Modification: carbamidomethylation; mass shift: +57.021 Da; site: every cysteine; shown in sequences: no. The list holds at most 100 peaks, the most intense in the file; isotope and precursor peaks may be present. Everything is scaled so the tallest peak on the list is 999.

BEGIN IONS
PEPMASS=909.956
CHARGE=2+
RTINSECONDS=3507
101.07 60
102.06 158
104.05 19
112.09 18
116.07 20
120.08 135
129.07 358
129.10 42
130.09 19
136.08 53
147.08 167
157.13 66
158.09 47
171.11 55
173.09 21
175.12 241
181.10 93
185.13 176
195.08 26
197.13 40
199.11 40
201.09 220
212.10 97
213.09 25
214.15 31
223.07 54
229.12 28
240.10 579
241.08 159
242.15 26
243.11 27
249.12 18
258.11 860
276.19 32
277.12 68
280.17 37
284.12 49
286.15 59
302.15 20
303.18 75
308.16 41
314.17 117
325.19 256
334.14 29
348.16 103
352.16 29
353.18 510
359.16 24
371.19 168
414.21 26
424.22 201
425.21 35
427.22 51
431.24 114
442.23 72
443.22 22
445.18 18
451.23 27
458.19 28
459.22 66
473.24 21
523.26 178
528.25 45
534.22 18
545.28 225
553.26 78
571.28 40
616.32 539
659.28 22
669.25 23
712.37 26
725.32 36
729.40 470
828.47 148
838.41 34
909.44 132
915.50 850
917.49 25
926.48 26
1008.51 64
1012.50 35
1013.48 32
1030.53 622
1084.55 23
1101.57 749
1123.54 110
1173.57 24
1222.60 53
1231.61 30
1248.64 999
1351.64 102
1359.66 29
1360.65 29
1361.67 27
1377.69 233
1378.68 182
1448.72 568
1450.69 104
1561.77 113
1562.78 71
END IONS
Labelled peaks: 175.12 -> y1 | 303.18 -> y2 | 431.24 -> y3 | 545.28 -> y4 | 616.32 -> y5 | 729.40 -> y6 | 828.47 -> y7 | 915.50 -> y8 | 1030.53 -> y9 | 1101.57 -> y10 | 1248.64 -> y11 | 1377.69 -> y12 | 1448.72 -> y13 | 258.11 -> b2 | 371.19 -> b3 | 442.23 -> b4 | 571.28 -> b5 | 158.09 -> y1-NH3 | 286.15 -> y2-NH3 | 414.21 -> y3-NH3 | 528.25 -> y4-NH3 | 712.37 -> y6-NH3 | 1084.55 -> y10-NH3 | 1231.61 -> y11-NH3 | 1359.66 -> y12-H2O | 240.10 -> b2-H2O | 241.08 -> b2-NH3 | 353.18 -> b3-H2O | 424.22 -> b4-H2O | 425.21 -> b4-NH3 | 553.26 -> b5-H2O | 102.06 -> a1 | 157.13 -> internal IA-CO | 173.09 -> internal AE-CO | 185.13 -> internal IA | 201.09 -> internal AE | 214.15 -> internal QI-CO | 242.15 -> internal QI | 243.11 -> internal NQ | 249.12 -> internal EF-CO | 277.12 -> internal EF | 334.14 -> internal FAD | 348.16 -> internal AEF | 101.07 -> immonium Q | 112.09 -> immonium R-NH3 | 120.08 -> immonium F
Candidate peptides:
* EQIAEFADSVIANQQR (prob. 99%)
PTMs: none | Formula: C77H123N23O28 | Calculated monoisotopic mass: 1817.8908 Da | Matched intensity: 75% | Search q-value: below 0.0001 | Protein: Alcohol dehydrogenase iron-type/glycerol dehydrogenase GldA domain-containing protein (HMPREF9195_01866, A0AA87NKV4) | Position in protein: 333-348 | Measured neutral mass: 1817.897 Da | Order not shown by the fragments: E1-Q2
Apparently also in the isolation window: GNPTVEVDVALSDGSFGR/2 at m/z 910.45, with 523.26 -> y5 | 725.32 -> y7 | 838.41 -> y8 | 909.44 -> y9 | 1008.51 -> y10 | 1123.54 -> y11 | 1222.60 -> y12

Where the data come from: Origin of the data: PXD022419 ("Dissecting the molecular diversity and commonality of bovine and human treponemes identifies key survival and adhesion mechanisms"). The sample: material: cell pellet. The enzyme used for digestion was trypsin. The spectra were recorded on Q Exactive.